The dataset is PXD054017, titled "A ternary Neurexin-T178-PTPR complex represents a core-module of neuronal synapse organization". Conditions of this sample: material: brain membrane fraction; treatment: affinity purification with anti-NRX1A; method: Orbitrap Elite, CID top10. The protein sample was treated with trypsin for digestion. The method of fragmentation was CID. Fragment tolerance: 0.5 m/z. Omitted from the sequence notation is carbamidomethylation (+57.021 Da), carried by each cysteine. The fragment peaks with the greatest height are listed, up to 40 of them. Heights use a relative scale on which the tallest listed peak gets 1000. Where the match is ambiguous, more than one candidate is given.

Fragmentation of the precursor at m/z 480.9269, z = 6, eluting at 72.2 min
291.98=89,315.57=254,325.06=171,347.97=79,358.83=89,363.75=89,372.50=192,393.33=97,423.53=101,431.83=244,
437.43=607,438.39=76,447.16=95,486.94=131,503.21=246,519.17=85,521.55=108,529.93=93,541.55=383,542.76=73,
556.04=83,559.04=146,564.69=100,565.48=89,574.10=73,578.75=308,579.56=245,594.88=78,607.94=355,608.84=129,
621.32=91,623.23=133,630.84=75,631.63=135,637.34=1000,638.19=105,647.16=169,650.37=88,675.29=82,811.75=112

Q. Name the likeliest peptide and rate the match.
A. RVHITHEVSSLDTLHALIAHMFPQK
Probability correct: 99%

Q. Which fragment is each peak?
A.
519.17 y4
650.37 y5
503.21 y13^3
811.75 y14^2
541.55 y14^3
607.94 y16^3
393.33 b3
437.43 b7^2
574.10 b10^2
675.29 b18^3
637.34 y17^3 or b17^3

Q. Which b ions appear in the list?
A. b3, b7, b10 and b18.